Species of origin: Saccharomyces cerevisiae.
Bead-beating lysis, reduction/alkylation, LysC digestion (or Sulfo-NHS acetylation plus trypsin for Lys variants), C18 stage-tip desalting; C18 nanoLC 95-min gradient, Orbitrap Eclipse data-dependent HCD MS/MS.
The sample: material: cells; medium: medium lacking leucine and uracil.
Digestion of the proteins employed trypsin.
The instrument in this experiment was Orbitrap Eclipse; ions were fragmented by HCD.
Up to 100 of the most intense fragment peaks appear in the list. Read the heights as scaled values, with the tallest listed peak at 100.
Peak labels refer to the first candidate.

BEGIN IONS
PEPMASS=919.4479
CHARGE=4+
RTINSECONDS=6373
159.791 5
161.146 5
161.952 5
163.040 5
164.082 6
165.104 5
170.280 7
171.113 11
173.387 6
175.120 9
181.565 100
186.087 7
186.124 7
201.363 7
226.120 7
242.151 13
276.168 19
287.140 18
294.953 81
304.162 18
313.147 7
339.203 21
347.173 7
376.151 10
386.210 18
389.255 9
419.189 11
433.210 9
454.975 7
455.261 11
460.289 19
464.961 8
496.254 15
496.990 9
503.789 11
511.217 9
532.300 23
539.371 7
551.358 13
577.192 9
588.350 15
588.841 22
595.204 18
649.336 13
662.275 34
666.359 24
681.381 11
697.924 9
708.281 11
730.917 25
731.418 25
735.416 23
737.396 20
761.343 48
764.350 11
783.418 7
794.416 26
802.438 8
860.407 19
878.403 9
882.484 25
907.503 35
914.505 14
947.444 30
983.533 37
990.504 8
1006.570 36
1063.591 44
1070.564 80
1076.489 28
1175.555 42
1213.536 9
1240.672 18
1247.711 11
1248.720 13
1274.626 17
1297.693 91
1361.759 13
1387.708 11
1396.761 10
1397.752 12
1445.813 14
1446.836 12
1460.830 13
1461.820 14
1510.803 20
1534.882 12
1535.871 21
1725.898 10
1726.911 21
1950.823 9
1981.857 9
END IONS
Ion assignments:
* 175.120 = y1
* 304.162 = y2
* 419.189 = y3
* 662.275 = y5
* 761.343 = y6
* 860.407 = y7
* 947.444 = y8
* 1076.489 = y9
* 1175.555 = y10
* 1274.626 = y11
* 1387.708 = y12
* 1725.898 = y15
* 595.204 = b6
* 708.281 = b7
* 1213.536 = b11
* 287.140 = y2-NH3
* 577.192 = b6-H2O
* 339.203 = internal-PLQ
* 376.151 = internal-PDY
* 433.210 = internal-TFSP
* 551.358 = internal-PLQLV
* 1726.911 = y15 M+1
Rank 1: DSDGGYIK[+42.0106]TFSPTPDYYPLQLVVESVVNEDER
Confidence: very strong
Molecular formula: C164H244N38O58
Precursor error: +8.5 ppm
Backbone bonds with an ion: 15 of 31
Observed mass: 3673.762 Da